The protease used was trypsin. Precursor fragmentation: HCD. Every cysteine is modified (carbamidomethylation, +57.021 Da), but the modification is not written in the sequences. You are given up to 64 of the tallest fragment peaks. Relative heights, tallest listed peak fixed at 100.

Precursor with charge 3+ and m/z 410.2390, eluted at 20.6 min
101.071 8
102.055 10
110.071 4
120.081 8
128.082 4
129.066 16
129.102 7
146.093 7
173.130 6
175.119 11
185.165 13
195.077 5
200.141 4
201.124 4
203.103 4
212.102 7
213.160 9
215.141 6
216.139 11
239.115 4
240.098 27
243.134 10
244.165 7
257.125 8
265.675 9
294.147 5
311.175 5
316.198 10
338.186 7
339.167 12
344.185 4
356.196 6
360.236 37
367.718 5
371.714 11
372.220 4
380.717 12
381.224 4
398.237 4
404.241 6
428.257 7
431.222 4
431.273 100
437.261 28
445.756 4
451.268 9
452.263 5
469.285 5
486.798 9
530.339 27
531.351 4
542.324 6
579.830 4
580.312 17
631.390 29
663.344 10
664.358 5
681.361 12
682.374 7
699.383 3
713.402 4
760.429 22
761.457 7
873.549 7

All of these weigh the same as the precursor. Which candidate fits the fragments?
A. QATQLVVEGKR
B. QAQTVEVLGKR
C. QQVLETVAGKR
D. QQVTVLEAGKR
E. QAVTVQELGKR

QQVLETVAGKR, option C.

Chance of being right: 0.99
Marked peaks: {"431.273": "y4", "360.236": "y3", "631.390": "y6", "437.261": "y8++", "530.339": "y5", "240.098": "b2-NH3", "760.429": "y7", "580.312": "b5-H2O", "129.066": "int AG", "185.165": "int VL-CO", "380.717": "y7++", "681.361": "b6-H2O", "339.167": "b3-NH3", "371.714": "y7-H2O++", "175.119": "y1", "216.139": "y4++", "243.134": "int LE", "316.198": "y6++", "102.055": "immonium E", "265.675": "y5++", "486.798": "y9++", "451.268": "b4-H2O", "213.160": "int VL", "101.071": "a1", "257.125": "b2", "428.257": "y8-H2O++", "338.186": "b3-H2O", "215.141": "int LE-CO", "173.130": "int TV-CO", "356.196": "b3", "344.185": "int LET", "239.115": "b2-H2O", "201.124": "int TV"}